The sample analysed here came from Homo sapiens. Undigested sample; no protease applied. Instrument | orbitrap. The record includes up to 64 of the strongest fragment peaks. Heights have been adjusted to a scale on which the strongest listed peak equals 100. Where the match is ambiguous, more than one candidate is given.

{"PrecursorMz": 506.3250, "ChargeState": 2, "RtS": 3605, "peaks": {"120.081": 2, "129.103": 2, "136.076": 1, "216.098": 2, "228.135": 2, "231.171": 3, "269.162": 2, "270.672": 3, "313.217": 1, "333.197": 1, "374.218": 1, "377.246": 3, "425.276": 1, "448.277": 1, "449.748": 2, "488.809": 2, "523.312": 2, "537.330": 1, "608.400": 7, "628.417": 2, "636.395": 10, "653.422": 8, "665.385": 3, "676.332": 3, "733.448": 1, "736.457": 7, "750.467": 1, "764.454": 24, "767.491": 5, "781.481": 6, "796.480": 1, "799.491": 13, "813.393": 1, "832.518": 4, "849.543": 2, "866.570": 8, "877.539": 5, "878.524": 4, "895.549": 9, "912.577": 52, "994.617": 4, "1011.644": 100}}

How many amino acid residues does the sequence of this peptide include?
The peptide has 8 residues.

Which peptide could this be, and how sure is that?
VQRRLQLV
Posterior probability: 0.85
Also possible: LNRRIQLV (confidence 0.15)

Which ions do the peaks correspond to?
y2 231.171, y5 628.417, y7 912.577, b2 228.135, b4^2 270.672, b5 653.422, b6 781.481, y6-NH3 767.491, y7-NH3 895.549, y7-NH3^2 448.277, b4-NH3 523.312, b5-NH3 636.395, b6-NH3 764.454, b7-NH3 877.539, p 1011.644

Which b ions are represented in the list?
b2, b4, b5 and b6.

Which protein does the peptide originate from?
Phenylalanine--tRNA ligase alpha subunit (FARSA, Q9Y285), residues 136 to 143.

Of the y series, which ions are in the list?
y2, y5 and y7.